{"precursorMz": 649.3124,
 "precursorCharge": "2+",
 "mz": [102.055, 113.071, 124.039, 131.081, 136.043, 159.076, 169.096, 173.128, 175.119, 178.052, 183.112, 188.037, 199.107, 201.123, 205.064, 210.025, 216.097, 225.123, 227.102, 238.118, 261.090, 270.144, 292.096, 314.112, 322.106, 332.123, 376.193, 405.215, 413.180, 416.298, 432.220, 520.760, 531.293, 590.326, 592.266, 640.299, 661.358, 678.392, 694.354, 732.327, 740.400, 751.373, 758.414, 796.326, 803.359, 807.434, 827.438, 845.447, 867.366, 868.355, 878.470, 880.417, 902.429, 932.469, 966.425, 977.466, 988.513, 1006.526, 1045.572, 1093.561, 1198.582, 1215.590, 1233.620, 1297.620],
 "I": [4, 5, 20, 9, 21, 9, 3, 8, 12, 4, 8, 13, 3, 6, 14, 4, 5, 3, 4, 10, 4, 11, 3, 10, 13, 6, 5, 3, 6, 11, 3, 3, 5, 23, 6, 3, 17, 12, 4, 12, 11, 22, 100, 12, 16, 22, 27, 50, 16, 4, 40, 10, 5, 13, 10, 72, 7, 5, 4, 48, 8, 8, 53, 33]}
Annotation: 1093.561 (y9) | 878.470 (y7) | 1297.620 (precursor) | 807.434 (y6) | 205.064 (b2) | 175.119 (y1) | 678.392 (y5) | 416.298 (y3) | 988.513 (y8-18) | 1006.526 (y8) | 102.055 (imm E) | 292.096 (b3)
First choice: GM(ox)SQAEFDKLR
Confidence: 0.99
Not ruled out: none close
Molecular formula: C54H88N16O19S; Mass error: -2.3 ppm; Cleavages seen: 7 of 10; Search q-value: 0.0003; Source protein: Polysaccharide export protein (Fjoh_0353, A5FN31); Location: 68-78; Protein's organism: Flavobacterium johnsoniae; Observed mass: 1296.610 Da; Order not shown by the fragments: G1-M2, F7-D8, K9-L10

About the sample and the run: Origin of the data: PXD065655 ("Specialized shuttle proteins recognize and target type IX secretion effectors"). Organism: Flavobacterium johnsoniae. Recorded for this sample: strain: CJ1827 (streptomycin-resistant derivative of ATCC 17061); material: cell lysate; medium: Casitone Yeast Extract (CYE); extract: anti-GFP co-immunoprecipitation after DSSO cross-linking. Enzyme used for proteolysis: trypsin. Instrument used: Q Exactive Plus. The peak lists were processed by MaxQuant, which moves fragments of known charge to their 1+ m/z.